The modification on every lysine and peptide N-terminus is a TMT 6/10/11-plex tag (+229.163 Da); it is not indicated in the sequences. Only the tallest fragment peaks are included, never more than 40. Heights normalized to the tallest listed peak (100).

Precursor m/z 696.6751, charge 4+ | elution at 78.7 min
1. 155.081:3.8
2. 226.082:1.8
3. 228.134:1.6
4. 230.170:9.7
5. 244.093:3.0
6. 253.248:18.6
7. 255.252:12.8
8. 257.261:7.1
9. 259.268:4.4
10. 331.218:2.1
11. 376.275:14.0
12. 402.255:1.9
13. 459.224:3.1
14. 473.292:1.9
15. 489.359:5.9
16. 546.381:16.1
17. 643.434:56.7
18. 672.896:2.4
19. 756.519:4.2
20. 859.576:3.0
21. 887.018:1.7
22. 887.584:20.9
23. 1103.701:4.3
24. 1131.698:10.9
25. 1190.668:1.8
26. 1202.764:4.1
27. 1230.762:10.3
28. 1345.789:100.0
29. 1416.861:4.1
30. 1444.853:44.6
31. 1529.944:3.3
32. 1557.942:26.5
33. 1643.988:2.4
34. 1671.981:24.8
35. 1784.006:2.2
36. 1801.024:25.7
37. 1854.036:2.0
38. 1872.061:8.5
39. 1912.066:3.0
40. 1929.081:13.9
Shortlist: {"TAAGKPFVDVLNEAGVLPGIK": "99%"}
Molecular formula: C120[13C]12H218N27[15N]3O34
Calculated mass: 2782.6565 Da
Precursor mass error: +5.3 ppm
Bond coverage: 17 of 20
Order not shown by the fragments: G4-F7
Annotation: 376.275: y1 | 489.359: y2 | 546.381: y3 | 643.434: y4 | 756.519: y5 | 331.218: b1 | 402.255: b2 | 473.292: b3 | 1131.698: b7 | 1230.762: b8 | 1345.789: b9 | 1444.853: b10 | 1557.942: b11 | 1671.981: b12 | 1801.024: b13 | 1872.061: b14 | 1929.081: b15 | 1784.006: b13-NH3 | 1854.036: b14-H2O | 1912.066: b15-NH3 | 1103.701: a7 | 1202.764: a8 | 1416.861: a10 | 1529.944: a11 | 1643.988: a12 | 155.081: int PG | 226.082: int NE-H2O | 228.134: int LN | 244.093: int NE | 459.224: int PFVD | 230.170: whole tag

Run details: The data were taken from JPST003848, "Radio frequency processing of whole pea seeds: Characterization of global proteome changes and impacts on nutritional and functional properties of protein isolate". Organism: Lathyrus oleraceus subsp. oleraceus. The sample was digested using trypsin. The instrument was Q Exactive.